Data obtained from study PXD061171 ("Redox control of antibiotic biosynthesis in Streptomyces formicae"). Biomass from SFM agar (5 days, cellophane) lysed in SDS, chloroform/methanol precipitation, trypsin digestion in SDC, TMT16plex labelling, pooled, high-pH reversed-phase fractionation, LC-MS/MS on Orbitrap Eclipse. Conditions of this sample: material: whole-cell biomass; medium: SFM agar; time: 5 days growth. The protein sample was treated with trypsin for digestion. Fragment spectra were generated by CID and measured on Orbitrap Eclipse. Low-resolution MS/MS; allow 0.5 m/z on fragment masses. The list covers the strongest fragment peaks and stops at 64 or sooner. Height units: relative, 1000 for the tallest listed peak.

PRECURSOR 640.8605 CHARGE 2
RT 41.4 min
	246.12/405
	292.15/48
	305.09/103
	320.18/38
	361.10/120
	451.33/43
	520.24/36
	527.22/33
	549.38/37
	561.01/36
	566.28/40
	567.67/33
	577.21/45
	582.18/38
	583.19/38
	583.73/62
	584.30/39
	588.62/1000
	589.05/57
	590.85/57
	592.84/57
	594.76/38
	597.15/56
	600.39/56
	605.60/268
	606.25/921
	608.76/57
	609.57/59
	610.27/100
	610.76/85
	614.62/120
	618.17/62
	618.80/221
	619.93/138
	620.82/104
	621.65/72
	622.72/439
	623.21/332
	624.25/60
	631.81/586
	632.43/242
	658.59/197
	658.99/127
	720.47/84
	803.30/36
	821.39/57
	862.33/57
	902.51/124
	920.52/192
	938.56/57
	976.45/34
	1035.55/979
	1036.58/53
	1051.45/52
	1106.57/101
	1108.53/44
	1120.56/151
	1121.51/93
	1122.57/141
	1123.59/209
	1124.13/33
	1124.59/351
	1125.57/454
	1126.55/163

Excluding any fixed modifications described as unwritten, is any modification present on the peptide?
Modified: yes (a TMTpro tag on the N-terminus).

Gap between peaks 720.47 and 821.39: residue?
The peaks are 100.92 apart, matching threonine (T) with residue mass 101.05.

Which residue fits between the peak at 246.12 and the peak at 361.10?
The observed gap, 114.98, agrees with the residue mass of aspartate (D), 115.03.

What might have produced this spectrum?
[+304.2071]-NTTVTVDAR
ID confidence: 99%

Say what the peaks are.
b7 1035.55, precursor-H2O(2+) 631.81, y2 246.12, b6 920.52, b6-H2O 902.51, y3 361.10, b8 1106.57, b4 720.47, y8 862.33, b5 821.39, b7 M+1 1036.58, b2 520.24, b5-H2O 803.30